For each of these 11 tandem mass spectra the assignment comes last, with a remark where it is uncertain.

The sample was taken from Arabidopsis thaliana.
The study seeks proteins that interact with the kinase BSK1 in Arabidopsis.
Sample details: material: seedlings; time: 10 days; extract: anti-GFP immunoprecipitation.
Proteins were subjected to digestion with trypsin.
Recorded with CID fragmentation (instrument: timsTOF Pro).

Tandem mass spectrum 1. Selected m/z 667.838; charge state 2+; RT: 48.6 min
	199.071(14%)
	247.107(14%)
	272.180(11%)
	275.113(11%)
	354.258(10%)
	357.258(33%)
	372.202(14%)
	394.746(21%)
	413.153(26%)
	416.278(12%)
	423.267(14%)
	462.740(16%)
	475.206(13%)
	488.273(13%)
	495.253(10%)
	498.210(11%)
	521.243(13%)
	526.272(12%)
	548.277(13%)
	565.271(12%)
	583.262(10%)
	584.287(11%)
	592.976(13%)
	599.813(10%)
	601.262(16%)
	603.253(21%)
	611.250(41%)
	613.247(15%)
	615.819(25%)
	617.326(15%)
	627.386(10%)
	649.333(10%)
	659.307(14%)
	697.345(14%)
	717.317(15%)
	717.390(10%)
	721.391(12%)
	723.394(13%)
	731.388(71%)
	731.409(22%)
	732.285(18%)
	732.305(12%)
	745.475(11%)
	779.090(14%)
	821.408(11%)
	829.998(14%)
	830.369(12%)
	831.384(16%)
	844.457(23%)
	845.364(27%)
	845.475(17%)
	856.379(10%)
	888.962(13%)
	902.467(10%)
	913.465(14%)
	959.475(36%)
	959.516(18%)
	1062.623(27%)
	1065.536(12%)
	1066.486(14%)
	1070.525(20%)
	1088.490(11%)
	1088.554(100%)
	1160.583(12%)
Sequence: FVEDLNEMLPK
P(correct): 0.75
Alternatives: another sequence or form [0.25]
Precursor neutral mass: 1333.661 Da
Peaks accounted for: {"617.326": "y5", "731.388": "y6", "830.369": "b7-NH3", "844.457": "y7", "959.475": "y8", "1070.525": "y9-H2O"}

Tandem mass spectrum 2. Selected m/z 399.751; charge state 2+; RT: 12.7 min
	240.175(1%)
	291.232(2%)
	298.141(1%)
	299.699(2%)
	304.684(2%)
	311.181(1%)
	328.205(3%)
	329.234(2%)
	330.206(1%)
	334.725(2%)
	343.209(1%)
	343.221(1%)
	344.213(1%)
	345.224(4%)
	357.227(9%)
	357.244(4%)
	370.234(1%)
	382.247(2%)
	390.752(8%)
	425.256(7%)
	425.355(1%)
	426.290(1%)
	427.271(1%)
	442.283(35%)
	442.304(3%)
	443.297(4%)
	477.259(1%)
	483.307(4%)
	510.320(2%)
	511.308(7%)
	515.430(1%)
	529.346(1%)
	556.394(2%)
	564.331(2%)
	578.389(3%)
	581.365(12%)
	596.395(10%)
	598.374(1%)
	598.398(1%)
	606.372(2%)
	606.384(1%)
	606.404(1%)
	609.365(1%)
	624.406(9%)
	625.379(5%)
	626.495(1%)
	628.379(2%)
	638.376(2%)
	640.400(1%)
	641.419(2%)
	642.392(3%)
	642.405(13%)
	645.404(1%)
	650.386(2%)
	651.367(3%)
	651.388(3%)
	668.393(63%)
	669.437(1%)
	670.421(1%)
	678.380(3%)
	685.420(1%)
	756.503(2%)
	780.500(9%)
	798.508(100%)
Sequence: ISRPGLR
P(correct): 0.70
Alternatives: another sequence or form [0.30]
Precursor neutral mass: 797.487 Da
Peaks accounted for: {"299.699": "y5++", "328.205": "y3-NH3", "329.234": "a3", "343.209": "y6++", "345.224": "y3", "357.227": "b3", "390.752": "parent-H2O++", "425.256": "y4-NH3", "442.283": "y4", "483.307": "a5", "511.308": "b5", "581.365": "y5-NH3", "598.374": "y5", "606.372": "b6-H2O", "668.393": "y6-NH3", "685.420": "y6", "798.508": "parent"}

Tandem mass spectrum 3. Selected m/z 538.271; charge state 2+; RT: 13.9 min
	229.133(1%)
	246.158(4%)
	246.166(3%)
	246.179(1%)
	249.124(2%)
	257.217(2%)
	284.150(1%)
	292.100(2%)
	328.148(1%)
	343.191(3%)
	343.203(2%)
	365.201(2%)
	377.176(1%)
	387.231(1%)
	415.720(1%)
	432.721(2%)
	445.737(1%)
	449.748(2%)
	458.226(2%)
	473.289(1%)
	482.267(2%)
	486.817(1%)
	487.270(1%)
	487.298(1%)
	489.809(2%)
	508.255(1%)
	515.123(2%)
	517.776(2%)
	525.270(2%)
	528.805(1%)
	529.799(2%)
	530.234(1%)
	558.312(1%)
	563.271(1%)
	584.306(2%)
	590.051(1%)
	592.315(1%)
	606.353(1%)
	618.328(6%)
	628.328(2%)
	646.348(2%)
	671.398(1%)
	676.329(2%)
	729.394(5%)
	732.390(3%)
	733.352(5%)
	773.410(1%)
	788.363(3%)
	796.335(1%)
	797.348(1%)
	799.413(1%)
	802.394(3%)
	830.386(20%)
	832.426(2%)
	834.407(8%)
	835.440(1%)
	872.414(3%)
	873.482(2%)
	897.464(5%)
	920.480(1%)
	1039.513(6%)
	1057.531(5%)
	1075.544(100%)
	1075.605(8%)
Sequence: WRDVASDAR
P(correct): 0.55
Alternatives: another sequence or form [0.45]
Precursor neutral mass: 1074.527 Da
Peaks accounted for: {"229.133": "y2-NH3", "246.158": "y2", "343.191": "b2", "618.328": "y6", "628.328": "b5", "733.352": "y7", "802.394": "a7", "830.386": "b7", "1075.544": "parent"}

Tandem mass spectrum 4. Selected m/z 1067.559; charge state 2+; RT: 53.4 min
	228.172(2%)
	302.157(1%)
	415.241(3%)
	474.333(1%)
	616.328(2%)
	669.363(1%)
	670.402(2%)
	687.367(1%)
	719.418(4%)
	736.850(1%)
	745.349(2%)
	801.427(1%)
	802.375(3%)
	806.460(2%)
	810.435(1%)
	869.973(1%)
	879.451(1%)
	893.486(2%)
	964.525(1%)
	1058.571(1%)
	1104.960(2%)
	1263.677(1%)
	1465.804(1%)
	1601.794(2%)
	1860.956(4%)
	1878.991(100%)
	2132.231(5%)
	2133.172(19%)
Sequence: unassigned
Precursor neutral mass: 2133.103 Da

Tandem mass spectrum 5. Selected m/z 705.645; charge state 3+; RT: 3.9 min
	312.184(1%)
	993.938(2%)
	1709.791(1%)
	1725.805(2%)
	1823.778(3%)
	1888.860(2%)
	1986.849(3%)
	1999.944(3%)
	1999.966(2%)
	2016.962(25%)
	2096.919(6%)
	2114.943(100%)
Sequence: unassigned
Precursor neutral mass: 2113.913 Da

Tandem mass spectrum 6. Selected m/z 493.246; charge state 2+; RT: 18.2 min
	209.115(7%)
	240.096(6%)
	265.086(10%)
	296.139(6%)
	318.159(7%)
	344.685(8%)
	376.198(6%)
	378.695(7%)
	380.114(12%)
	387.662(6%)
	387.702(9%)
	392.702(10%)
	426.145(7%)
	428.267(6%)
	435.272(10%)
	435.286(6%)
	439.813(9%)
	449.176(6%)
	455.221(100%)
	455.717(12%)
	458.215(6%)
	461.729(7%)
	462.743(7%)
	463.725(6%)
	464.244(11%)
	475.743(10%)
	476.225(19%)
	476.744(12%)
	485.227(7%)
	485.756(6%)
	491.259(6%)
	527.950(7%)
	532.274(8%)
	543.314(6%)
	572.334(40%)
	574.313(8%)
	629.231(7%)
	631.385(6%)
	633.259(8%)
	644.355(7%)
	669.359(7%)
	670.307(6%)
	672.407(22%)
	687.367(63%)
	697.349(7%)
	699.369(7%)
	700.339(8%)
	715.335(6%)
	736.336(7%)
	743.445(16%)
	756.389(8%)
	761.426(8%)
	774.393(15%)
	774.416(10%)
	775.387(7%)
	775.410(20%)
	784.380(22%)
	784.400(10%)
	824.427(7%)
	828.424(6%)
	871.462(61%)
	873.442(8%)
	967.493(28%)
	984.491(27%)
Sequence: NPSDHFLR
P(correct): 0.70
Alternatives: another sequence or form [0.30]
Precursor neutral mass: 984.477 Da
Peaks accounted for: {"378.695": "y6-H2O++", "387.702": "y6++", "435.272": "y3", "572.334": "y4", "669.359": "y5-H2O", "687.367": "y5", "756.389": "y6-H2O", "774.393": "y6", "871.462": "y7"}

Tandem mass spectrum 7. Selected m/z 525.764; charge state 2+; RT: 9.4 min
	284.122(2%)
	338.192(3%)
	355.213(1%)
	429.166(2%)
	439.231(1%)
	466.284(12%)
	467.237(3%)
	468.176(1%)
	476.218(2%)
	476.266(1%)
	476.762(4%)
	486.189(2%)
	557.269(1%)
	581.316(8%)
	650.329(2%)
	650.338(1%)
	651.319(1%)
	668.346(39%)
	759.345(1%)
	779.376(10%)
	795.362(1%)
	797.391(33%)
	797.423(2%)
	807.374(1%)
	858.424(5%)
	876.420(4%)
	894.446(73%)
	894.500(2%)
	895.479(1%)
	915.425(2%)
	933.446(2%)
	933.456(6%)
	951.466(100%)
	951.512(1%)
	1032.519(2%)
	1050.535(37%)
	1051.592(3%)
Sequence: unknown
Precursor neutral mass: 1049.513 Da

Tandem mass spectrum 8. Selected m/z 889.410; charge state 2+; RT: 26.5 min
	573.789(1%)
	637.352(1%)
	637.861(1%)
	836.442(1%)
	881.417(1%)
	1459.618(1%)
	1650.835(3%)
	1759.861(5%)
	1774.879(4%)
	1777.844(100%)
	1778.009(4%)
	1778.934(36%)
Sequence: unidentified
Precursor neutral mass: 1776.805 Da

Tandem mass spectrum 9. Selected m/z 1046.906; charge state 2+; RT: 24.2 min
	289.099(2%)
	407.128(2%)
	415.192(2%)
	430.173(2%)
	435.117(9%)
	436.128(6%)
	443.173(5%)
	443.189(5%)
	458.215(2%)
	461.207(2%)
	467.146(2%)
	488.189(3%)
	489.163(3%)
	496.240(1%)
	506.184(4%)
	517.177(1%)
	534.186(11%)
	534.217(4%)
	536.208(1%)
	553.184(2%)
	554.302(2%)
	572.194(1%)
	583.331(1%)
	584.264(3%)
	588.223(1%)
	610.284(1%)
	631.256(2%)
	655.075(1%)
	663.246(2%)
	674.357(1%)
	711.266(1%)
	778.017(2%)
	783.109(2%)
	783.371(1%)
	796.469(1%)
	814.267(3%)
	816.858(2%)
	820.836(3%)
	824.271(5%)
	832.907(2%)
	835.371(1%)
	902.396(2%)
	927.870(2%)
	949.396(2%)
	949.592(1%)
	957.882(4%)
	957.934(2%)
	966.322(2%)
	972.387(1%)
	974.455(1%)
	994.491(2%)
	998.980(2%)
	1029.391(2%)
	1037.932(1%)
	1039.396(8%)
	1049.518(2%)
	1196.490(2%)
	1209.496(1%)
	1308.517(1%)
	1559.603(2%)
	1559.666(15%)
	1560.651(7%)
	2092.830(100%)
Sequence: none found
Precursor neutral mass: 2091.797 Da

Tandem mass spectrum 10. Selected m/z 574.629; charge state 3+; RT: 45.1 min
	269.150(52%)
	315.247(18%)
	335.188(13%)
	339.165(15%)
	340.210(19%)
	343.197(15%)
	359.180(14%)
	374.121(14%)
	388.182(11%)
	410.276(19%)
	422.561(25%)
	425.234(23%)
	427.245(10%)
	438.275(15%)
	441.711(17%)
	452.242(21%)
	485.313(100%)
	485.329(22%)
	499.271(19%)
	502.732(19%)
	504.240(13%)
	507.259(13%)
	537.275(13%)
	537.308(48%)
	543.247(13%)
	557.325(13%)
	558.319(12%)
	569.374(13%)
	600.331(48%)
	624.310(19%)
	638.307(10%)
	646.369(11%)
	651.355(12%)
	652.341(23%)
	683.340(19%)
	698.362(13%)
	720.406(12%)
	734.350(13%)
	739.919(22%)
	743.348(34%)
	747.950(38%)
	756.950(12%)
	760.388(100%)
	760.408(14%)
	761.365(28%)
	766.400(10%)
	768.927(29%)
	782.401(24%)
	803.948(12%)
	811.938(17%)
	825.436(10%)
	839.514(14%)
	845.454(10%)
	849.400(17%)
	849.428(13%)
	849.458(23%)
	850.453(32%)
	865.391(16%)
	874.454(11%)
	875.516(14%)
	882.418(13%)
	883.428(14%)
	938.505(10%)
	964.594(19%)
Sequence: VDKITEYLC[Carbamidomethyl]DPLQK
P(correct): 0.65
Alternatives: another sequence or form [0.35]
Precursor neutral mass: 1720.865 Da
Peaks accounted for: {"343.197": "b3", "557.325": "b5", "600.331": "y5", "849.428": "b7"}

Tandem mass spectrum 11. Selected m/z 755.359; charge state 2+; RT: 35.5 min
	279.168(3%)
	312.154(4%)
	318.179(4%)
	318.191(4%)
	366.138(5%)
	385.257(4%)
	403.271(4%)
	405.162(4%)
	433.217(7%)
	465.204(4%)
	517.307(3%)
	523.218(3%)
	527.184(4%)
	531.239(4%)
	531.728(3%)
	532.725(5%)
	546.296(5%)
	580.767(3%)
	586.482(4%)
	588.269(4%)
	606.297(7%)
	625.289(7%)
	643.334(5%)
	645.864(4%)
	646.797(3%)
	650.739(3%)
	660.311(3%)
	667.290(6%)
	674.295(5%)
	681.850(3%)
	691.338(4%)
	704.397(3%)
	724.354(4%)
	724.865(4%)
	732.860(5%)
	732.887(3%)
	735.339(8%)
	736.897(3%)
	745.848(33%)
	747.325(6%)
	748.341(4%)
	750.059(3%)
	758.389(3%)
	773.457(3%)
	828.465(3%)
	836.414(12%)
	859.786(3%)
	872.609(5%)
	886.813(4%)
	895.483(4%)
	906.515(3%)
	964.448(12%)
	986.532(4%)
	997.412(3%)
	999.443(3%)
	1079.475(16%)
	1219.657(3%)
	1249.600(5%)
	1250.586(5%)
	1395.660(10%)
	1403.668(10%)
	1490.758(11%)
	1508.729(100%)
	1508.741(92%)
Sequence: IFGLDQTEENTSR
P(correct): 0.70
Alternatives: another sequence or form [0.30]
Precursor neutral mass: 1508.703 Da
Peaks accounted for: {"318.179": "b3", "531.239": "y9-H2O++", "531.728": "y9-NH3++", "546.296": "b5", "588.269": "y5-H2O", "606.297": "y5", "625.289": "y11++", "735.339": "y6", "758.389": "b7-NH3", "964.448": "y8", "1079.475": "y9", "1249.600": "y11"}